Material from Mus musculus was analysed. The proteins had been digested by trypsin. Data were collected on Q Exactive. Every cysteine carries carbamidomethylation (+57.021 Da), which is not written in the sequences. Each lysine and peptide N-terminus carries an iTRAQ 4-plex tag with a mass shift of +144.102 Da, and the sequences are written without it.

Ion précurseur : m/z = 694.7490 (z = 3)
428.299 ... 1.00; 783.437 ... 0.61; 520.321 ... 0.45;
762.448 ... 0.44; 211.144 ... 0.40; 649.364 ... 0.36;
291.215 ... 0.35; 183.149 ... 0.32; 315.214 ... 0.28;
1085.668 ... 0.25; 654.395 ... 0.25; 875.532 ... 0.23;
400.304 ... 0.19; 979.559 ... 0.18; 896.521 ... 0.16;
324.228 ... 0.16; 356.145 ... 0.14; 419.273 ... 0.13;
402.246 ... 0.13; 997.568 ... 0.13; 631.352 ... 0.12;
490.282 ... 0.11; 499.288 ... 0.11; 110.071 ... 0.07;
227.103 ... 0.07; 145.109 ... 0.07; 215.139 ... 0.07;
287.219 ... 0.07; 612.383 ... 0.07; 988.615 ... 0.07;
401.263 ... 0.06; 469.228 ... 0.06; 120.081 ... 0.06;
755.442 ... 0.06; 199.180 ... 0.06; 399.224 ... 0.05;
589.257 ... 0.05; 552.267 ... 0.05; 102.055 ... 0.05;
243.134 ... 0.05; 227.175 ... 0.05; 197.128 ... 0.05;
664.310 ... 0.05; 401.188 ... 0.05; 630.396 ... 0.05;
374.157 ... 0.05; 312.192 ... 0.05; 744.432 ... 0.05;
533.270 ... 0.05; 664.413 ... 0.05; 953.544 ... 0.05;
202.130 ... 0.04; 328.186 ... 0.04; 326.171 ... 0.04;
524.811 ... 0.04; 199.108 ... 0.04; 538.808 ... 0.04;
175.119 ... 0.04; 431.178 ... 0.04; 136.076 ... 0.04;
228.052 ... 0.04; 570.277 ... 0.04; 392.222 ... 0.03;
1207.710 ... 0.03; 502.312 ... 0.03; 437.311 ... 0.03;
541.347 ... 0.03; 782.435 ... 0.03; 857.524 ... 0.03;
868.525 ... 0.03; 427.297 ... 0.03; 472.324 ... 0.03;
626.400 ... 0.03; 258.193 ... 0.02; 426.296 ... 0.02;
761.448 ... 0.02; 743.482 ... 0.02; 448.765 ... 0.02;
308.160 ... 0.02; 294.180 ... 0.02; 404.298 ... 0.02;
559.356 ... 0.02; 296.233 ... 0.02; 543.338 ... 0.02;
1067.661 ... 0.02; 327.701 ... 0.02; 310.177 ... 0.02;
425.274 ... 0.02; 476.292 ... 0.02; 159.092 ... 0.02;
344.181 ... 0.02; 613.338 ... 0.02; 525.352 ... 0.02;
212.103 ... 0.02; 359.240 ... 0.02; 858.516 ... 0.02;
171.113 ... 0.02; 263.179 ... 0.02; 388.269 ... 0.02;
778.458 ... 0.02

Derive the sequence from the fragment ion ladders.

The precursor appears at m/z 694.7490 with charge 3+; its neutral mass is 2081.225 Da.

Stepping through the y ions from the C-terminus, beginning from water plus a proton (19.018):
y1 291.215: +272.197 = K(+144.10)
y2 419.273: +128.058 = Q
y3 520.321: +101.048 = T
y4 649.364: +129.043 = E
y5 762.448: +113.084 = L/I
y6 875.532: +113.084 = L/I
y7 988.615: +113.083 = L/I
y8 1085.668: +97.053 = P
Remaining mass between the last y ion and MH+: 996.56 = unidentified residues

b ions: N-terminus first, starting mass one proton (1.007):
b1 202.130: +201.123 = G with the terminal +144.10
b2 315.214: +113.084 = L/I
b3 428.299: +113.085 = L/I
b4 525.352: +97.053 = P
b5 654.395: +129.043 = E
b6 783.437: +129.042 = E
b7 896.521: +113.084 = L/I
b8 997.568: +101.047 = T
b10 1207.710: +210.142 = a mass that would fit L/I + P

Peptide match GLLPEELTPLILETQK; calc. mass 2081.223 Da. Caveat: nothing in these steps tells L from I.

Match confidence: 99%
Labelled peaks: imm E at 102.055; tag ion at 145.109; internal TP-28 at 171.113; internal LP-28 at 183.149; internal LT-18 at 197.128; internal TP at 199.108; internal LL-28 at 199.180; b(1) at 202.130; internal LP at 211.144; internal LT at 215.139; internal PE at 227.103; internal LL at 227.175; internal EL at 243.134; a(2) at 287.219; y(1) at 291.215; internal LTP-18 at 294.180; internal LTP at 312.192; b(2) at 315.214; internal LLP at 324.228; internal ELT-18 at 326.171; internal ELT at 344.181; internal PEE at 356.145; a(3) at 400.304; y(2)-18 at 401.263; y(2)-17 at 402.246; y(2) at 419.273; internal LTPL at 425.274; b(3) at 428.299; internal PLIL at 437.311; internal LPEE at 469.228; y(3)-18 at 502.312; y(3) at 520.321; b(4) at 525.352; y(8)^2+ at 543.338; internal PEELT at 570.277; a(5) at 626.400; y(4)-18 at 631.352; y(4) at 649.364; b(5) at 654.395; y(5)-18 at 744.432; a(6) at 755.442; y(5) at 762.448; b(6) at 783.437; y(6)-18 at 857.524; a(7) at 868.525; y(6) at 875.532; b(7) at 896.521; b(8)-18 at 979.559; y(7) at 988.615; b(8) at 997.568; y(8)-18 at 1067.661; y(8) at 1085.668; b(10) at 1207.710